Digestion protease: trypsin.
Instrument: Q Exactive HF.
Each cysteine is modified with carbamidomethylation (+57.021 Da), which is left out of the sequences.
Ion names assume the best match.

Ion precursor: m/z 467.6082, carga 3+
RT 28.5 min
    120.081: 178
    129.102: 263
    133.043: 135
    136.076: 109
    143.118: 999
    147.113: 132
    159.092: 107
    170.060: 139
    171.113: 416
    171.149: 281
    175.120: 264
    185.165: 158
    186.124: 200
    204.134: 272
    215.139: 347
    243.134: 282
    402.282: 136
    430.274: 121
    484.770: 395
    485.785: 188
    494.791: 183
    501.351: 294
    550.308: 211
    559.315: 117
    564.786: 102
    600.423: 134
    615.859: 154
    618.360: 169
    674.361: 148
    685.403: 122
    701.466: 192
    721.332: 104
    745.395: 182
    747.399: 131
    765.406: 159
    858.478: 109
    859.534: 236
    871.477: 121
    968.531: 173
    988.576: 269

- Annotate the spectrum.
  143.118 a2 | 171.113 b2 | 215.139 int(LE-28) | 501.351 y4 | 243.134 int(LE) | 988.576 y9 | 175.120 y1 | 859.534 y8 | 550.308 y10-18^2 | 701.466 y6 | 485.785 y9-18^2 | 494.791 y9^2 | 615.859 y11^2 | 402.282 y3 | 600.423 y5 | 430.274 y8^2 | 559.315 y10^2

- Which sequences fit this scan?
  AVLEEGTTVVVKR (high)

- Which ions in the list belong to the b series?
  b2.

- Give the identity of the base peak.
  m/z: 143.118 | Ion: a2 | Description: the first 2 residues (AV), charge 1+, minus CO